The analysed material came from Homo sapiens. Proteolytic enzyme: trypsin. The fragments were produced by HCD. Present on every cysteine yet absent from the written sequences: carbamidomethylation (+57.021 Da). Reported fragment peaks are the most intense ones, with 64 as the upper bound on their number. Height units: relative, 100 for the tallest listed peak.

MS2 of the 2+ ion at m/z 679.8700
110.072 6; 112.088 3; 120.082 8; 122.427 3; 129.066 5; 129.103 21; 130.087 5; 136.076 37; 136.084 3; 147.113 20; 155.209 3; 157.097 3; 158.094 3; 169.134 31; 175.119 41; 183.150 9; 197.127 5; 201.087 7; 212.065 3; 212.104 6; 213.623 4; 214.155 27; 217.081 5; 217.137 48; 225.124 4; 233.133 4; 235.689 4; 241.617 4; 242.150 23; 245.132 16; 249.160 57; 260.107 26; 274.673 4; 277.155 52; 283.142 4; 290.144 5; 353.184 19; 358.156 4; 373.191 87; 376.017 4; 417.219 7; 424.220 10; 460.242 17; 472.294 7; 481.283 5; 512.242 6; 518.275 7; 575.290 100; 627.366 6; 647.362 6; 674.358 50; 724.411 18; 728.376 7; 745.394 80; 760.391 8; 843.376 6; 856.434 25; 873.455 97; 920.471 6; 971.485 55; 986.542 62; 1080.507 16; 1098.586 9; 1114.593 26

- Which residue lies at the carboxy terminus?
  Arginine [R].

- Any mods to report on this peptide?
  None.

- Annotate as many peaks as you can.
  y1 175.119; y3 417.219; y5 575.290; y6 674.358; y7 745.394; y8 873.455; y9 986.542; y10 1114.593; b2 245.132; b3 373.191; y1-17 158.094; y7-17 728.376; y8-17 856.434; a2 217.137; internal VG-28 129.103; internal VG 157.097; internal QI-28 214.155; internal QI 242.150; internal MQ 260.107; imm R-17 112.088

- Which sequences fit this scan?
  LMQIQAVGTQNR, 0.90

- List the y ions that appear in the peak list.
  y1, y3, y5, y6, y7, y8, y9 and y10.